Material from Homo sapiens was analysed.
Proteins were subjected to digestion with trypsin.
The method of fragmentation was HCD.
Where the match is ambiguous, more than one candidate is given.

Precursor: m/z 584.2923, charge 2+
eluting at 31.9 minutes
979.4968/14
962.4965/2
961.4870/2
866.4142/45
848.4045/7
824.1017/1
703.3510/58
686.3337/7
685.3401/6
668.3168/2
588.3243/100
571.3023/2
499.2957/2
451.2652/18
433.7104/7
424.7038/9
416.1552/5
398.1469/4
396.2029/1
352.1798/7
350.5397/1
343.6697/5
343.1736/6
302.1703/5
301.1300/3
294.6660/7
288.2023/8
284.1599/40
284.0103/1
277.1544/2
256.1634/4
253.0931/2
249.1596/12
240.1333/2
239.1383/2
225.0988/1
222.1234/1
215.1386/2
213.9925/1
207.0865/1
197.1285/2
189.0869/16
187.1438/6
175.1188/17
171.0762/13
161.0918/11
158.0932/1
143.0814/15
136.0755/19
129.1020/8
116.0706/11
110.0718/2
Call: STLYN[Deamidated]HYLR (99%)
Modifications: deamidation on N5
Calculated monoisotopic mass: 1166.5720 Da
Precursor mass error: -1.7 ppm
Share of listed intensity explained: 82%
Taxon: Homo sapiens
Observed mass: 1166.570 Da
Order not shown by the fragments: S1-T2
Matched peaks: immonium H = 110.0718; immonium Y = 136.0755; y(1)-17 = 158.0932; a(2) = 161.0918; b(2)-18 = 171.0762; y(1) = 175.1188; TL-28 internal = 187.1438; b(2) = 189.0869; TL-18 internal = 197.1285; TL internal = 215.1386; N[Deamidated]H-28 internal = 225.0988; LY-28 internal = 249.1596; N[Deamidated]H internal = 253.0931; LY internal = 277.1544; b(3)-18 = 284.1599; y(2) = 288.2023; y(4)(2+) = 294.6660; HY internal = 301.1300; b(3) = 302.1703; y(5)-17(2+) = 343.6697; y(5)(2+) = 352.1798; YN[Deamidated]H internal = 416.1552; y(6)(2+) = 433.7104; y(3) = 451.2652; y(4)-17 = 571.3023; y(4) = 588.3243; y(5) = 703.3510; y(6) = 866.4142; y(7) = 979.4968